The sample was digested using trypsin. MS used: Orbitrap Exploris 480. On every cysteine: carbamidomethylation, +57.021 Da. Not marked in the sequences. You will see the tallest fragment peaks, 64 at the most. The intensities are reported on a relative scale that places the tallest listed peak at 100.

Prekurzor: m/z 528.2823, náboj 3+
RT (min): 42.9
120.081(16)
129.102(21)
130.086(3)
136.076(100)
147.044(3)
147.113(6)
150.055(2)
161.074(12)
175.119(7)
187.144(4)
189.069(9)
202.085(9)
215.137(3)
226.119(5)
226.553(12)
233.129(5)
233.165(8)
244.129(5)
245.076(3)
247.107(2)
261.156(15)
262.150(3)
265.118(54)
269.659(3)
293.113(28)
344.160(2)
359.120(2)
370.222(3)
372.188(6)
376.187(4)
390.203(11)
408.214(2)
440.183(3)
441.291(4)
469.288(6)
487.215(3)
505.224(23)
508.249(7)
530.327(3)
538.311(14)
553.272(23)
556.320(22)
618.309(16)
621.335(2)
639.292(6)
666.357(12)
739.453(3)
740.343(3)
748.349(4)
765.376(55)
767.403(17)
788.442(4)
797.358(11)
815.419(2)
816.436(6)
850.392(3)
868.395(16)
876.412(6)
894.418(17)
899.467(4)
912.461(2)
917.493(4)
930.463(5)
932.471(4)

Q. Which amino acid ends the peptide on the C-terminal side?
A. Residue: arginine (R).

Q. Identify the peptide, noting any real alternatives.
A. RVGGVSPYTIYQSR
Probability correct: 0.99

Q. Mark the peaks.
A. [(120.081, "b2-NH3 2+"), (136.076, "Imm-Y"), (175.119, "y1"), (226.119, "internal GVS-H2O"), (244.129, "internal GVS"), (262.150, "y2"), (269.659, "b6-H2O 2+"), (370.222, "b4"), (441.291, "a5"), (469.288, "b5"), (538.311, "b6-H2O"), (553.272, "y4"), (556.320, "b6"), (666.357, "y5"), (767.403, "y6"), (788.442, "a8"), (816.436, "b8"), (899.467, "b9-H2O"), (912.461, "y7-H2O"), (930.463, "y7")]

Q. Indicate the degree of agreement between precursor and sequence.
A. We calculate m/z 528.2827, so the error is -0.8 ppm.

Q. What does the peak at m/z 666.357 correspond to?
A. The peak at m/z 666.357 comes from y5, that is, the last 5 residues (IYQSR), charge 1+.

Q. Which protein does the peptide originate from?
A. Peptidase family protein (Ferpe_1936, H9UEP2), residues 83 to 96.

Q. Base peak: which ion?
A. The annotation at m/z 136.076 is Imm-Y, which stands for the immonium ion of tyrosine.